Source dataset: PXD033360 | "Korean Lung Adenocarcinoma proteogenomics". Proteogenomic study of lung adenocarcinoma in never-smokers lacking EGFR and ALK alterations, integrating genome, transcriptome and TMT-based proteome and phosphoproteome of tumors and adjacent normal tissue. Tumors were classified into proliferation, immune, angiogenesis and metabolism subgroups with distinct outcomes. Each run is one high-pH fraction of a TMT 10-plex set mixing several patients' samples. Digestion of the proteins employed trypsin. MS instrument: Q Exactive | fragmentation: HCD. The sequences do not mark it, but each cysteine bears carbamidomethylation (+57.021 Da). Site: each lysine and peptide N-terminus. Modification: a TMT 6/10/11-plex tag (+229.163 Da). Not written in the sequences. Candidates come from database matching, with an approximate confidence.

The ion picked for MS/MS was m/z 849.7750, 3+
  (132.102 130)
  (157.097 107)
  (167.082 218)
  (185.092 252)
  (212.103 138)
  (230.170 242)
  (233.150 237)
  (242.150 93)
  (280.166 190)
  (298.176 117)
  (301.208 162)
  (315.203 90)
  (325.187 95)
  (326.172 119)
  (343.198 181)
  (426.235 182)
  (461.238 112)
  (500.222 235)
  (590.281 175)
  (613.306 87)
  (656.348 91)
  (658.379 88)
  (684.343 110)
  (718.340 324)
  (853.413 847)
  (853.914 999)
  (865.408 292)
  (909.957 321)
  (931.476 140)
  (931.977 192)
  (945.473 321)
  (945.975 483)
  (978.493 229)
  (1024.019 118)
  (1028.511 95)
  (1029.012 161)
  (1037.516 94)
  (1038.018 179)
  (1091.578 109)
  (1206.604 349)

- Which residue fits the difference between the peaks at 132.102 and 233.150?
  The gap equals 101.048 and corresponds to threonine (T), which has a residue mass of 101.048.

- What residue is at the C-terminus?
  Leucine or isoleucine (L/I).

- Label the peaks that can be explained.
  132.10: y1
157.10: int. PS-28
167.08: int. PS-18
185.09: int. PS
230.17: cleaved tag
233.15: y2
242.15: int. LQ
280.17: int. PSL-18
298.18: int. PSL
301.21: b1
343.20: y3-18
426.24: int. PSLQ
461.24: b2
500.22: int. DNRN
590.28: b3
658.38: y6
718.34: b4
853.41: b12^2
853.91: b12^2 M+1
865.41: b5
909.96: b13^2
945.47: b14^2
945.98: b14^2 M+1
978.49: b6
1028.51: b16-18^2
1029.01: b16-17^2
1037.52: b16^2
1038.02: b16^2 M+1
1091.58: b7
1206.60: b8

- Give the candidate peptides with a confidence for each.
  ACEQFLLDNRNDLAPSLQTL
Confidence in the match: 0.99